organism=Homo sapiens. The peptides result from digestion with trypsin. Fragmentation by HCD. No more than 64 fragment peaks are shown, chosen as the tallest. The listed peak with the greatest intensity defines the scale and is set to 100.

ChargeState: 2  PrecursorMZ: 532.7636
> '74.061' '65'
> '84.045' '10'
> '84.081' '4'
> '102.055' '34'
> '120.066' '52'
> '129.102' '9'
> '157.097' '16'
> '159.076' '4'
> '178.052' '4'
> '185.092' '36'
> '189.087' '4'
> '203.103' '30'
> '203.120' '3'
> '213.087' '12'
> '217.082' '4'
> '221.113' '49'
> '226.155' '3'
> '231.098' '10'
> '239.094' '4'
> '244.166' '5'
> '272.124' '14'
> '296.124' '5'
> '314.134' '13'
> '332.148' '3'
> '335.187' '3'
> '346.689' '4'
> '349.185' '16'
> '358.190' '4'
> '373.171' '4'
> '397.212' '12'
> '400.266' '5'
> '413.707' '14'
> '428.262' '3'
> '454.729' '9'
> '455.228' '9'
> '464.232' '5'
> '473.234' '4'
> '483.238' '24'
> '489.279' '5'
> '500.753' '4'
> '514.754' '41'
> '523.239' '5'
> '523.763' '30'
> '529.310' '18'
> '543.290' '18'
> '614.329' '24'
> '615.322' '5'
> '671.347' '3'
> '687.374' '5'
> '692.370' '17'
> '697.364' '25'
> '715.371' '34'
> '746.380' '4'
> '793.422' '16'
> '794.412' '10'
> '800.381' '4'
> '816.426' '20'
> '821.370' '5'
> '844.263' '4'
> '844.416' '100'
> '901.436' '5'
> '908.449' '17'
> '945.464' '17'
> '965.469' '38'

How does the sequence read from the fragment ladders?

Charge 2+ and m/z 532.7636 put the neutral mass of the precursor at 1063.513 Da.

b series, reading in from the N-terminus, initial value a proton (1.007):
b(n) 428.262: +427.255 = a gap of unknown composition
b(n) 543.290: +115.028 = D
b(n) 614.329: +71.039 = A
b(n) 715.371: +101.042 = T
b(n) 844.416: +129.045 = E
b(n) 945.464: +101.048 = T
Interval from the last b ion to the full peptide (MH+ less H2O): 101.05 = T

Result: <427.255>DATETT, incomplete where a mass is shown.

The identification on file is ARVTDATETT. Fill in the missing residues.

427.255: ARVT, 427.254 by calculation
The peptide's calculated mass is 1063.515 Da.

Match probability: 99%
Fragment annotation: 120.066: y1 | 221.113: y2 | 428.262: b4 | 543.290: b5 | 614.329: b6 | 715.371: b7 | 358.190: b7^2 | 844.416: b8 | 945.464: b9 | 473.234: b9^2 | 102.055: y1-18 | 203.103: y2-18 | 332.148: y3-18 | 697.364: b7-18 | 349.185: b7-18^2 | 413.707: b8-18^2 | 464.232: b9-18^2 | 400.266: a4 | 687.374: a7 | 816.426: a8 | 523.763: prec-18^2 | 189.087: int(TD-28) | 213.087: int(TE-18) | 217.082: int(TD) | 231.098: int(TE) | 74.061: Imm-T | 84.045: Imm-E-18